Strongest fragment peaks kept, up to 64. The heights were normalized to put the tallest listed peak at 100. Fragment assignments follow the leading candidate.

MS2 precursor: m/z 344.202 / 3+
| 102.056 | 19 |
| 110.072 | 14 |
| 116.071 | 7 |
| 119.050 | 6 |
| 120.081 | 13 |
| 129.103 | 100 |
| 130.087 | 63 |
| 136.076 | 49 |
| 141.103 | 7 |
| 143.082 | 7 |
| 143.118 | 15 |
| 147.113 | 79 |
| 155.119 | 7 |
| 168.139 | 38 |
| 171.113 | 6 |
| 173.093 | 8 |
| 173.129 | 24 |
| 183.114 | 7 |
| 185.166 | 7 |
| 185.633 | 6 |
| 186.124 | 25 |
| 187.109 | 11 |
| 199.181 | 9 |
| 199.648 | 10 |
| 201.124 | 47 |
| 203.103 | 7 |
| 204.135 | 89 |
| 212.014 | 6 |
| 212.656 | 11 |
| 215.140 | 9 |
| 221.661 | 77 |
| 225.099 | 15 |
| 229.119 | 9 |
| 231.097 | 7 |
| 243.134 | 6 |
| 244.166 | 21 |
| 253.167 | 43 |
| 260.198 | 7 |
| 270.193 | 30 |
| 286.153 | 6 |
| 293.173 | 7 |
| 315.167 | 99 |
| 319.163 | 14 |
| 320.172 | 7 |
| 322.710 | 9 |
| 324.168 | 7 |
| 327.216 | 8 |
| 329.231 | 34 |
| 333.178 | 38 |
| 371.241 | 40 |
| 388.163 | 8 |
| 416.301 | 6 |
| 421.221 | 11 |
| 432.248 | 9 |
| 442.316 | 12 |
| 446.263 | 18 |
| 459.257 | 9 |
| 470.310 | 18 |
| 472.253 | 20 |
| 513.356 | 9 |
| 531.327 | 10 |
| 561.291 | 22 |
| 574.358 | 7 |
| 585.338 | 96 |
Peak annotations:
y1: 147.113
y2: 204.135
y3: 333.178
y4: 446.263
y5: 561.291
y8(2+): 459.257
b2: 270.193
b3: 371.241
b3(2+): 186.124
b4: 470.310
b5: 585.338
b5(2+): 293.173
y1-H2O: 129.103
y1-NH3: 130.087
y2-NH3: 187.109
y3-H2O: 315.167
b2-NH3: 253.167
a4: 442.316
int TV-CO: 173.129
int TV-H2O: 183.114
int TV: 201.124
int IE-CO: 215.140
int DI: 229.119
int IE: 243.134
int RTVD: 472.253
Imm-E: 102.056
Best hit: IRTVDIEGK [very strong, 99%]
Modified residues: none; Formula: C44H79N13O15; Calculated mass: 1029.5819 Da; Intensity explained: 65%; Backbone bonds with an ion: 8 of 8; Organism: Homo sapiens; Neutral mass: 1029.584 Da; Order not shown by the fragments: none

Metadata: The origin of the sample is Homo sapiens. Sample details: material: colorectal tissue, microdissected cells (FFPE); clinical group: cancer. Proteins were proteolysed with trypsin. Fragmentation = HCD.